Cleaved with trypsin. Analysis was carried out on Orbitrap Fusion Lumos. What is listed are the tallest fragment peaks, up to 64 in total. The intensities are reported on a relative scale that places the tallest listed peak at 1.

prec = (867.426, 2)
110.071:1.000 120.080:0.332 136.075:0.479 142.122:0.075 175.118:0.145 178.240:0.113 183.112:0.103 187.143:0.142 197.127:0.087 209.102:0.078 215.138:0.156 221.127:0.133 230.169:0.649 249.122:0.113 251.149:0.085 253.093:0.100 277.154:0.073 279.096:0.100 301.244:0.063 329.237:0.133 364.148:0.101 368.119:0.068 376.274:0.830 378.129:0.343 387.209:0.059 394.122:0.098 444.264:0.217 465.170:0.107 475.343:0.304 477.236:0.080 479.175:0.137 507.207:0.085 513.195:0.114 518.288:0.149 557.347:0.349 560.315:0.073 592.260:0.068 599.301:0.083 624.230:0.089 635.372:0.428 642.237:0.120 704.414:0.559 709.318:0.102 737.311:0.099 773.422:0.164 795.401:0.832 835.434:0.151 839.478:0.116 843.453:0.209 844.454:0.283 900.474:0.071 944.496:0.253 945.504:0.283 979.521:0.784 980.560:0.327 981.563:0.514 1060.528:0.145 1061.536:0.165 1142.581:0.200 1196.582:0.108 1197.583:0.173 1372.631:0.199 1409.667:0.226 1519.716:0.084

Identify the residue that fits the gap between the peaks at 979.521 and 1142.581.
The separation is 163.060, consistent with tyrosine (Y) at residue mass 163.063.

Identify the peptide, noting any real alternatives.
ITFDDYIAC(cam)C(cam)VK(tmt), 99%

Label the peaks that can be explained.
| m/z | ion |
|---|---|
| 120.08 | imm(F) |
| 136.08 | imm(Y) |
| 187.14 | a2 |
| 197.13 | b2-H2O |
| 215.14 | b2 |
| 230.17 | cleaved tag |
| 364.15 | TFD internal |
| 376.27 | y1 |
| 378.13 | FDD internal |
| 394.12 | DDY internal |
| 475.34 | y2 |
| 477.24 | b4 |
| 479.18 | TFDD internal |
| 507.21 | DDYI internal |
| 592.26 | b5 |
| 635.37 | y3 |
| 737.31 | b6-H2O |
| 795.40 | y4 |
| 979.52 | y6 |
| 1142.58 | y7 |
| 1372.63 | y9 |
| 1519.72 | y10 |

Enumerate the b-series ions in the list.
b2, b4 and b5.